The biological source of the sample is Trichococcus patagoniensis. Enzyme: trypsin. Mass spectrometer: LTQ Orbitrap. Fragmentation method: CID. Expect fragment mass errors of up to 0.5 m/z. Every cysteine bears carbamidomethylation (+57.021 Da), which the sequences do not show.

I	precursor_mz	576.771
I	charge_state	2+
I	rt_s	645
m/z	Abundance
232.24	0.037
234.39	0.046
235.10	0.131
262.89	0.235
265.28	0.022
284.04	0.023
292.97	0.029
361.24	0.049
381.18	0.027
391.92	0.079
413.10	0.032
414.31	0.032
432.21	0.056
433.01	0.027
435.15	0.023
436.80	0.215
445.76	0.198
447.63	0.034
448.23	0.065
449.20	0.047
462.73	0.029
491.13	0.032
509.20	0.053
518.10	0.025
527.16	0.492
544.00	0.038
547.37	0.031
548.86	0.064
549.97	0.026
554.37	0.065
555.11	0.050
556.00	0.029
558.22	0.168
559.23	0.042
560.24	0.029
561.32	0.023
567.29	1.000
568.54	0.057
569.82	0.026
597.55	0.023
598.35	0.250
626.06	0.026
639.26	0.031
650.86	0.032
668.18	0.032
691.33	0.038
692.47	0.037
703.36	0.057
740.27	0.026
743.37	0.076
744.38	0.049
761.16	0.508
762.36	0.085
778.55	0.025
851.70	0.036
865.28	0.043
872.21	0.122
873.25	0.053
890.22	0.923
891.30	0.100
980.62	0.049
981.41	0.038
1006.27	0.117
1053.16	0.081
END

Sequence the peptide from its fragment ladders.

The precursor ion at m/z 576.771 carries charge 2+, so its neutral mass is 1151.527 Da.

y fragments, read from the C-terminus, starting with one water and one proton (19.018):
y2 284.04: +265.02 = maybe H + K/Q; order not shown
y3 413.10: +129.06 = E
y4 527.16: +114.06 = N
y5 598.35: +71.19 = A
y6 761.16: +162.81 = Y
y7 890.22: +129.06 = E
y8 1053.16: +162.94 = Y
MH+ - last y ion: 99.37 = V

b ladder, read from the N-terminal end, beginning with a proton (1.007):
b2 262.89: +261.88 = maybe D + F, or D + M(+15.99), or M + M, or V + Y; order not shown
b3 391.92: +129.03 = E
b4 555.11: +163.19 = Y
b5 626.06: +70.95 = A
b6 740.27: +114.21 = N
b8 1006.27: +266.00 = maybe E + H; order not shown
Spacing between the final b ion and MH+ minus water: 128.25 = K/Q

Across the two ladders, b 1006.27 to the complement of y 284.04: 136.77 = H

VYEYANEHK matches; calculated mass 1151.525 Da. The steps do not tell K from Q, so the letters chosen there are not shown by the ladders.

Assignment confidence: confident, 99%
Matched peaks: a2 = 235.10 | b2 = 262.89 | y2 = 284.04 | b3 = 391.92 | y3 = 413.10 | y7-H2O(2+) = 436.80 | y7(2+) = 445.76 | y4 = 527.16 | b4 = 555.11 | prec-H2O(2+) = 567.29 | y5 = 598.35 | b5 = 626.06 | b6 = 740.27 | y6 = 761.16 | y6 13C = 762.36 | y7-H2O = 872.21 | y7 = 890.22 | y7 13C = 891.30 | b8 = 1006.27 | y8 = 1053.16